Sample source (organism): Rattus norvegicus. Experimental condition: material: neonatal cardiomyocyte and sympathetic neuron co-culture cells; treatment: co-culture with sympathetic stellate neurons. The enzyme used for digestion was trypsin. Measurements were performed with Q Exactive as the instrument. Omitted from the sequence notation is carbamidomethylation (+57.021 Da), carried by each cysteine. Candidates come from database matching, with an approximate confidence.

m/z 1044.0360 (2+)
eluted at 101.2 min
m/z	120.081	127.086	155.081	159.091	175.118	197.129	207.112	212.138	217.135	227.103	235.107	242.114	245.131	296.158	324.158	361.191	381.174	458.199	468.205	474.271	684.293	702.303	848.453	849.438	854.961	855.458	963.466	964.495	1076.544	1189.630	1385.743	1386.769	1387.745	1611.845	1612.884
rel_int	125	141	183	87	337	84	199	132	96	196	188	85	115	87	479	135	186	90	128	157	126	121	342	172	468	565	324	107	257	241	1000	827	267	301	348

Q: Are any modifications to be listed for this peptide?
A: Negative.

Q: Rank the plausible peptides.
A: {"SFSGPPEPVLLDSSSILADR": "99%"}

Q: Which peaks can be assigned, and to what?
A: 120.081 = imm(F); 127.086 = internal-GP-CO; 155.081 = internal-GP; 175.118 = y1; 207.112 = a2; 227.103 = internal-PE; 235.107 = b2; 242.114 = internal-SGP; 381.174 = internal-GPPE; 458.199 = b5-H2O; 474.271 = y4; 684.293 = b7-H2O; 702.303 = b7; 848.453 = y8; 854.961 = y16++; 855.458 = y16++ isotope; 963.466 = y9; 1076.544 = y10; 1189.630 = y11; 1385.743 = y13; 1611.845 = y15

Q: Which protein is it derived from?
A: Protein transport protein SEC23 (Sec23a, F7F6X6), residues 627 to 646.

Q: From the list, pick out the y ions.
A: y1, y4, y8, y9, y10, y11, y13, y15 and y16.

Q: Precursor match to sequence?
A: Using the theoretical m/z of 1044.0364, one obtains an error of -0.4 ppm.